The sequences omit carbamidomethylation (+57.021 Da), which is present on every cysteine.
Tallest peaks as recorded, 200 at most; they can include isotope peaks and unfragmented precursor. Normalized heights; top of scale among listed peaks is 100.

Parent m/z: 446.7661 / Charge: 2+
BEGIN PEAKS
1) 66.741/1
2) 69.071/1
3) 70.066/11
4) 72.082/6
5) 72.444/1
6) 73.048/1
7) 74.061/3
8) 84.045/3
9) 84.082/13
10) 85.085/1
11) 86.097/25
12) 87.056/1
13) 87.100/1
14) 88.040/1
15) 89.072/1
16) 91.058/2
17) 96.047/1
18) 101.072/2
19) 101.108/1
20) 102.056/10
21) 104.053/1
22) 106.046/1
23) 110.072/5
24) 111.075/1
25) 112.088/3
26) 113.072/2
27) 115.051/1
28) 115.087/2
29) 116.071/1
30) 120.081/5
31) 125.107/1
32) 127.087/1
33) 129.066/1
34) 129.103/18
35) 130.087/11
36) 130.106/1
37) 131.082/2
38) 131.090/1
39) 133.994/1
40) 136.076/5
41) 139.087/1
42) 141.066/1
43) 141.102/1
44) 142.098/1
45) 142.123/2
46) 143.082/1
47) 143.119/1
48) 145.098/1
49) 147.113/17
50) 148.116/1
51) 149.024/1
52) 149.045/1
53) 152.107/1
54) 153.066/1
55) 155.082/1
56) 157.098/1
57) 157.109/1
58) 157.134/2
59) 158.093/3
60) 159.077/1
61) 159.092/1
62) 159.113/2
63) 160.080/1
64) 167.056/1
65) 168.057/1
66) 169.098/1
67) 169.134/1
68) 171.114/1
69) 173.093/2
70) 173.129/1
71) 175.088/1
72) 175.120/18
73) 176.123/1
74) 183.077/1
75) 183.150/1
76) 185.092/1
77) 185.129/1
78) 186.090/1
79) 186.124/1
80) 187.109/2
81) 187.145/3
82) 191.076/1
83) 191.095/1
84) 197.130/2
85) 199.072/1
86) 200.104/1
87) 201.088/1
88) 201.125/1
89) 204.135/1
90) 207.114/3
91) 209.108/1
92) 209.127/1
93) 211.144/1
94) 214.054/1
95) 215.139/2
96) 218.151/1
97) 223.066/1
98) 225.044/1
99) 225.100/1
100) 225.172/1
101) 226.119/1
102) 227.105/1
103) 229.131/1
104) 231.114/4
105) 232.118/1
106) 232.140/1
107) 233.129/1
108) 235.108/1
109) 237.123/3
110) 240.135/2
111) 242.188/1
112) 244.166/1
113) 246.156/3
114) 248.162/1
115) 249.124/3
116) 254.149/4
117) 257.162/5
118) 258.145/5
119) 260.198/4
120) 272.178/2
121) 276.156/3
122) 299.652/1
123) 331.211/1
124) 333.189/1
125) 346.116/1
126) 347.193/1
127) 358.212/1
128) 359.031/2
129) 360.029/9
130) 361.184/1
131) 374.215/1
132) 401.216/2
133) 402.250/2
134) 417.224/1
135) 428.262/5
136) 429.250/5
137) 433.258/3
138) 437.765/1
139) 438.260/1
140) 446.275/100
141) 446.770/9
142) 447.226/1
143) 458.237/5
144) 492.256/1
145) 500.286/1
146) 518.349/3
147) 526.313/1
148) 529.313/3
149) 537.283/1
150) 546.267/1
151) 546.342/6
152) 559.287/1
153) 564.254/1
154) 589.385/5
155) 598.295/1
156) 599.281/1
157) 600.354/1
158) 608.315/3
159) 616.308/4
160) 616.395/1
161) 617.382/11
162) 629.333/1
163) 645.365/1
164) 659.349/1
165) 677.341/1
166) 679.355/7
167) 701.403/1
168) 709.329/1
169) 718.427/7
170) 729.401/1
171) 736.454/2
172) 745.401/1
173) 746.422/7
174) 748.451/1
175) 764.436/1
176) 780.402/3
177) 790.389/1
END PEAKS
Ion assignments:
y1: 147.113
y2: 276.156
y3: 347.193
b3: 433.258
b4: 546.342
b5: 617.382
b6: 746.422
y1-H2O: 129.103
y1-NH3: 130.087
y2-H2O: 258.145
b4-NH3: 529.313
b5-NH3: 600.354
b6-NH3: 729.401
a4: 518.349
a5: 589.385
a6: 718.427
precursor-H2O^2: 437.765
precursor^2: 446.770
imm(E-H2O): 84.045
imm(K-NH3): 84.082
imm(L/I): 86.097
imm(K): 101.108
imm(E): 102.056
imm(R-NH3): 112.088
imm(Y): 136.076
imm(K-NH3) isotope: 85.085
imm(L/I) isotope: 87.100
y1-H2O isotope: 130.106
y1-NH3 isotope: 131.090
y1 isotope: 148.116
Peptide candidates:
#1 RLYLAEK (0.85)
Modified residues: none | Elemental formula: C41H69N11O11 | Monoisotopic mass: 891.5178 Da | Mass error: -0.2 ppm | Share of listed intensity explained: 35% | Backbone bonds with an ion: 4 of 6 | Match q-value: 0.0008 | Measured neutral mass: 891.518 Da | Order taken from the database: R1-Y3

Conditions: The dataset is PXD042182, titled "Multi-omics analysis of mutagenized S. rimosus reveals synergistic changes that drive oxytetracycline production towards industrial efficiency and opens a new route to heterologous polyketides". Sample source (organism): Streptomyces rimosus subsp. rimosus. Conditions of this sample: material: cells. Peptides were produced with trypsin as the protease. The instrument in this experiment was Q Exactive HF. The software merged each recognised isotope cluster into one peak at charge 1.